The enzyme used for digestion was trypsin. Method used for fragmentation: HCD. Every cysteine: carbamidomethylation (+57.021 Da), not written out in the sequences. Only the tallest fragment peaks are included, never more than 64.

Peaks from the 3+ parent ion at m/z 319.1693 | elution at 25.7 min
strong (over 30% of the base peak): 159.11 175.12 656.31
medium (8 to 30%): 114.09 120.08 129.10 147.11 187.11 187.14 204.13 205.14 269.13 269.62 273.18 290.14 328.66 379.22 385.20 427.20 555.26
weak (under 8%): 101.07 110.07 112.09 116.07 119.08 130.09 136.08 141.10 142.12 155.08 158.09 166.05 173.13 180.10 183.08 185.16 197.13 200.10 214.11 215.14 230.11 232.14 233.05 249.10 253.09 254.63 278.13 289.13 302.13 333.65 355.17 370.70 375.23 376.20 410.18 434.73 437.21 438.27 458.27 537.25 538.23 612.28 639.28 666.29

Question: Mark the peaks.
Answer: [(175.12, "y1+"), (290.14, "y2+"), (427.20, "y3+"), (214.11, "y3++"), (555.26, "y4+"), (278.13, "y4++"), (656.31, "y5+"), (328.66, "y5++"), (385.20, "y6++"), (434.73, "y7++"), (187.11, "b2+"), (158.09, "y1-NH3+"), (410.18, "y3-NH3+"), (537.25, "y4-H2O+"), (538.23, "y4-NH3+"), (269.13, "y4-H2O++"), (269.62, "y4-NH3++"), (639.28, "y5-NH3+"), (376.20, "y6-H2O++"), (159.11, "a2+"), (187.14, "internal-IT-CO"), (197.13, "internal-IT-H2O"), (215.14, "internal-IT"), (230.11, "internal-TQ"), (253.09, "internal-HD"), (101.07, "imm Q"), (110.07, "imm H"), (112.09, "imm R-NH3")]

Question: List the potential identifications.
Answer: SVITQHDR
Est. probability: 0.99
Also possible: nothing close